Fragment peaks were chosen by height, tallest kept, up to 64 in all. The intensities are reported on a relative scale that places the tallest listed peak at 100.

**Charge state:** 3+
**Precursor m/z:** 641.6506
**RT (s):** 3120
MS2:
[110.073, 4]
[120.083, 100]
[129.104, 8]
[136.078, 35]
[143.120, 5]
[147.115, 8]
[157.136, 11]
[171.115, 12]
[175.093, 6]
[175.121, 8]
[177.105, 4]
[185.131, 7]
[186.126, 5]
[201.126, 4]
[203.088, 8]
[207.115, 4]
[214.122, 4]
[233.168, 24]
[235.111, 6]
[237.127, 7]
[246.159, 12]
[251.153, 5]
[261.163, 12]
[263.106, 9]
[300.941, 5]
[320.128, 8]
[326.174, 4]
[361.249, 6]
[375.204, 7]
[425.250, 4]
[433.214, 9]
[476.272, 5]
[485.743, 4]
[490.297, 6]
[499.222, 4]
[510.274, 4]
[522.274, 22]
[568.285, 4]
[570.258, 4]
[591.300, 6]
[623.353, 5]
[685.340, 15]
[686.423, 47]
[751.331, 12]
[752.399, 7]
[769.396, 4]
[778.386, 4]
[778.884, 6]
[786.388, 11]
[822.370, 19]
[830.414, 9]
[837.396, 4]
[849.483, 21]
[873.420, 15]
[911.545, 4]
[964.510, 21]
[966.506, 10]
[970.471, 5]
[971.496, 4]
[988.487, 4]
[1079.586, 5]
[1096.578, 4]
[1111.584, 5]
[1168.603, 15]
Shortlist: {"LHIGN[+0.9840]SYTTIAC[+57.0215]DVMAR": "90%"}
Modified residues: deamidation on N5 and carbamidomethylation on C12; Calculated mass: 1921.9026 Da; Mass error: +14.2 ppm; Backbone bonds with an ion: 9 of 16
Ions assigned: 110.073 immonium H, 136.078 immonium Y, 175.121 y1, 246.159 y2, 251.153 b2, 476.272 y4, 485.743 b9-H2O²⁺, 591.300 y5, 751.331 y6, 786.388 b7, 822.370 y7, 970.471 b9-H2O, 988.487 b9

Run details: Sample conditions: material: bacterial cells; medium: meat simulation medium; time: exponential growth phase. Protease: trypsin. Instrument used: Q Exactive HF-X. Fragmentation used: HCD.